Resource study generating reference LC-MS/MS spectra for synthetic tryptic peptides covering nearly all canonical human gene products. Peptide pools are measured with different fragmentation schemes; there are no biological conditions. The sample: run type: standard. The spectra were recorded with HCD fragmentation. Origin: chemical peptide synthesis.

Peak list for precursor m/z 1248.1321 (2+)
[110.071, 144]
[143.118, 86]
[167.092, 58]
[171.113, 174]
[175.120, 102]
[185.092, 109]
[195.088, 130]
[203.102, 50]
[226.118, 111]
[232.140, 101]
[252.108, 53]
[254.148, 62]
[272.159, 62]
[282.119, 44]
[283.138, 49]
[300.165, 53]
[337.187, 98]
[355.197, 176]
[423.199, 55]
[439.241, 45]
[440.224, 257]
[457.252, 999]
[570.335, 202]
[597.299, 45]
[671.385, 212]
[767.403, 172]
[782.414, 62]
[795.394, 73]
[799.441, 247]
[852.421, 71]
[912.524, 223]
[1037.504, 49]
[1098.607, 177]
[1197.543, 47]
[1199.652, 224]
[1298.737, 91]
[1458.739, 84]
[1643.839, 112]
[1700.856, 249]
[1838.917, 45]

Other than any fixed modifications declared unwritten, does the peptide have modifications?
Yes. Present: carbamidomethylation on C12.

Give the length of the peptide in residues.
Its length is 23 residues.

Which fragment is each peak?
Imm-H at 110.07 | a2 at 143.12 | int(GH-CO) at 167.09 | b2 at 171.11 | y1 at 175.12 | int(TT-H2O) at 185.09 | int(GH) at 195.09 | int(TT) at 203.10 | int(PQ) at 226.12 | y2 at 232.14 | int(GHG) at 252.11 | b3-H2O at 254.15 | b3 at 272.16 | int(PQG) at 283.14 | b4-H2O at 355.20 | int(LDGH) at 423.20 | y4-H2O at 439.24 | y4-NH3 at 440.22 | y4 at 457.25 | y5 at 570.34 | y6 at 671.39 | a8 at 767.40 | y7-NH3 at 782.41 | b8 at 795.39 | y7 at 799.44 | b9 at 852.42 | y8 at 912.52 | b11 at 1037.50 | y9 at 1098.61 | b12 at 1197.54 | y10 at 1199.65 | y12 at 1458.74 | y14 at 1643.84 | y15 at 1700.86

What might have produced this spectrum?
AVTTLDGHGGQC[+57.0215]VTWLQTLPQGR (0.99)

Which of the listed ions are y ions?
y1, y2, y4, y5, y6, y7, y8, y9, y10, y12, y14 and y15.

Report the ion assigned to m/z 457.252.
Assignment for m/z 457.252: y4, i.e. the last 4 residues (PQGR), charge 1+.

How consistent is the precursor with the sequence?
Taking 1248.1266 as the calculated m/z, the error equals +4.4 ppm.